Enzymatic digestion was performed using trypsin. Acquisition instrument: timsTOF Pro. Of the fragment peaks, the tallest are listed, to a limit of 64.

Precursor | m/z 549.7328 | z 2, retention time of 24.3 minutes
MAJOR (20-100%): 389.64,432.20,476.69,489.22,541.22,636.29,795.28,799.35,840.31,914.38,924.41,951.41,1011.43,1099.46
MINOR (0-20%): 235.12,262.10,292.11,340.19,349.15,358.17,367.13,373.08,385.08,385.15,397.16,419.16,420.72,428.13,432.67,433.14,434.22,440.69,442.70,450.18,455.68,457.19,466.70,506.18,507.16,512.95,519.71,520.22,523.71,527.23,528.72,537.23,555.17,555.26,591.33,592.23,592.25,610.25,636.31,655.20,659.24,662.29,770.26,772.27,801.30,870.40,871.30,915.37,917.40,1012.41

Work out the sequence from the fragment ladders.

Taking the precursor at m/z 549.7328 with its charge of 2+, we get a neutral mass of 1097.451 Da.

y series | from C-terminus | start H2O + H+ (19.018):
y? 432.20: +413.18 = a gap (residues unknown)
y? 489.22: +57.02 = G
y? 636.29: +147.07 = F
y? 799.35: +163.06 = Y
y? 914.38: +115.03 = D
y? 1011.43: +97.05 = P
Gap from the last y ion to MH+: 87.03 = S

That gives SPDYFG[gap 413.18]; these steps do not settle the rest.

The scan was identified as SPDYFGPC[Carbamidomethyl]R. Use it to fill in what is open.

413.18 Da is PC[Carbamidomethyl]R, whose residues add up to 413.185.
The peptide's calculated mass is 1097.460 Da.

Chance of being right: 99%
Fragment assignments: 432.20 [y3]; 489.22 [y4]; 541.22 [p-NH3 2+]; 592.23 [b5-H2O]; 610.25 [b5]; 636.29 [y5]; 799.35 [y6]; 914.38 [y7]; 1011.43 [y8]